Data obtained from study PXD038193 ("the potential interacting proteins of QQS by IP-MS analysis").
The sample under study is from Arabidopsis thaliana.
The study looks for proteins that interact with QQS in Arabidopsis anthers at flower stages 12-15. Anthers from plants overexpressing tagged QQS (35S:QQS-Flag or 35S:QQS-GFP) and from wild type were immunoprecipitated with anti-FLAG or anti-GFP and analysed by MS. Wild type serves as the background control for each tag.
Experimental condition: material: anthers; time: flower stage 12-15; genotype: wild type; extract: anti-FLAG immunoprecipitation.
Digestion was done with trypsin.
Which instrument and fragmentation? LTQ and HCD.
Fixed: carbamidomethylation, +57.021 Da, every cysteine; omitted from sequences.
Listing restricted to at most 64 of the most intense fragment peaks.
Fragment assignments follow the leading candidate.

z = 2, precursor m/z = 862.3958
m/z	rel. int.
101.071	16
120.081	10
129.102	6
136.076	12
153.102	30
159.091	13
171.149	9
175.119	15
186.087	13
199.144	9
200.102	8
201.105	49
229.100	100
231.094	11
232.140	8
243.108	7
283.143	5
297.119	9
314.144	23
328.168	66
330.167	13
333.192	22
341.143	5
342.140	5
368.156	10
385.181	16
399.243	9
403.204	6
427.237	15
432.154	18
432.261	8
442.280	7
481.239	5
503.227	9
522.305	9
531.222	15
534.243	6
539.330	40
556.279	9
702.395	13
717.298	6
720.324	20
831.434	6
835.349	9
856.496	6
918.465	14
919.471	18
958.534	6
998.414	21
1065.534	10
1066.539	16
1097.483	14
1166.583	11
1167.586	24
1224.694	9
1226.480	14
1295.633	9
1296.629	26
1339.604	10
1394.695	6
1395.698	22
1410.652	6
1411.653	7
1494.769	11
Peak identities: Imm-Q = 101.071, Imm-Y = 136.076, Imm-W = 159.091, y1+ = 175.119, b2+ = 186.087, b3-NH3+ = 297.119, b3+ = 314.144, b4-NH3+ = 368.156, b4+ = 385.181, y3+ = 403.204, b5-NH3+ = 481.239, y4+ = 534.243, y5+ = 720.324, y6+ = 835.349, y7+ = 998.414, y8+ = 1097.483, y10+ = 1339.604, y11+ = 1410.652, y11+ isotope = 1411.653
Top candidate: ANQALEVYDWMNNR
Confidence: firm, 99%
Chemical formula: C74H110N22O24S
Precursor error: -0.8 ppm
Share of listed intensity explained: 24%
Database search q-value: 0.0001
Order not shown by the fragments: A1-N2, L5-E6